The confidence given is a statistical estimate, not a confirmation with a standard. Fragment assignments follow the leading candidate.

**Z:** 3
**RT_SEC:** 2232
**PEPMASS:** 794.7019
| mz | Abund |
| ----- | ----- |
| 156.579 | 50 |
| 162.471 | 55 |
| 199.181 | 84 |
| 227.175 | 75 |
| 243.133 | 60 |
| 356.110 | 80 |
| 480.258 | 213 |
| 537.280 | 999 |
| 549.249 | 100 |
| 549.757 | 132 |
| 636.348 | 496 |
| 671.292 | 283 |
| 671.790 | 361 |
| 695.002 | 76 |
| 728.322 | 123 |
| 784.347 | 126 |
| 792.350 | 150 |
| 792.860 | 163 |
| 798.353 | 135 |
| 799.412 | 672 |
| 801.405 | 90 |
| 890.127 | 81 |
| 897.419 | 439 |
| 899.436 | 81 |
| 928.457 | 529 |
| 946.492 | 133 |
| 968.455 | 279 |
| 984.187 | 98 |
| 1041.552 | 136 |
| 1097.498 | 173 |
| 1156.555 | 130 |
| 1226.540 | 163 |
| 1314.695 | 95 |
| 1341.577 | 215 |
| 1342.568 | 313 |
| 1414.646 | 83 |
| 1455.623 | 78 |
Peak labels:
y5: 537.280
y7: 799.412
y8: 928.457
y6: 636.348
b8: 897.419
b12^2 13C: 671.790
b12^2: 671.292
b9: 968.455
b12: 1341.577
y4: 480.258
b10: 1097.498
b11: 1226.540
b14^2: 792.350
y9: 1041.552
b7: 798.353
y10: 1156.555
b10^2: 549.249
y12: 1414.646
int(LE): 243.133
Top candidate: IAAHQ(deam)M(ox)EVAEEDLEYVGASFR (high)
Modifications: deamidation on Q5 and oxidation on M6; Molecular formula: C103H156N26O37S; Theoretical neutral mass: 2381.0845 Da; Precursor mass error: -0.3 ppm; Cleavages seen: 11 of 20; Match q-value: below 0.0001; From protein: Carbon monoxide dehydrogenase large chain (cutL1, A0A0D8FW69); Species: Ferrimicrobium acidiphilum; Observed mass: 2381.084 Da; Residues whose order the peaks leave open: I1-E7, A18-R21

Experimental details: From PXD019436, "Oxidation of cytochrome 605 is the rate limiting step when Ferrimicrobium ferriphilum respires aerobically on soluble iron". The material is from Ferrimicrobium acidiphilum DSM 19497. The proteins had been digested by trypsin. Spectra were recorded on Orbitrap Fusion using HCD fragmentation.